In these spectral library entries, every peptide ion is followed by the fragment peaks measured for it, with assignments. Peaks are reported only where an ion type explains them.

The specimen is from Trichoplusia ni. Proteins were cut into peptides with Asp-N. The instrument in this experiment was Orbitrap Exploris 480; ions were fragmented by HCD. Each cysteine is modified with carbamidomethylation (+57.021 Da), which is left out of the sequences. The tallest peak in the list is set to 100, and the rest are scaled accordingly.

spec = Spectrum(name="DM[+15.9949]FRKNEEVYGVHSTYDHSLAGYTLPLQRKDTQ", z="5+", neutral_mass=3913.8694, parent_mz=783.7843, mz_values=[130.05, 136.08, 147.08, 484.76, 493.28, 533.74, 583.27, 696.64, 710.39, 742.33, 745.90, 770.99, 771.19, 771.38, 771.58, 775.41, 780.18, 780.38, 780.58, 780.78, 780.98, 802.45, 811.07, 832.71, 845.96, 851.72, 863.10, 906.08, 914.49, 917.46, 939.75, 985.54, 1044.46], intensity_values=[7.8, 25.1, 15.2, 7.8, 62.2, 12.9, 14.7, 13.7, 19.9, 15.9, 33.8, 16.5, 38.8, 27.5, 18.9, 11.6, 16.9, 46.8, 46.1, 40.8, 19.5, 21.1, 14.4, 10.5, 23.4, 15.8, 16.2, 8.7, 7.6, 21.0, 7.8, 100.0, 18.2], label=["y1-NH3", "Imm-Y", "y1", "y8-NH3 2+", "y8 2+", "b8 2+", "b9 2+", "b17 3+", "y12 2+", "b18 3+", "y13 2+", "parent-CH4SO 5+", "parent-CH4SO 5+ M+1", "parent-CH4SO 5+ M+2", "parent-CH4SO 5+ M+3", "y6", "parent-H2O 5+", "parent-NH3 5+", "parent-NH3 5+ M+1", "parent-NH3 5+ M+2", "parent-NH3 5+ M+3", "y14 2+", "y21 3+", "b21 3+", "y15 2+", "b22 3+", "y23 3+", "b23 3+", "y16 2+", "y24 3+", "b24 3+", "y8", "b17 2+"])
Certainty: 99%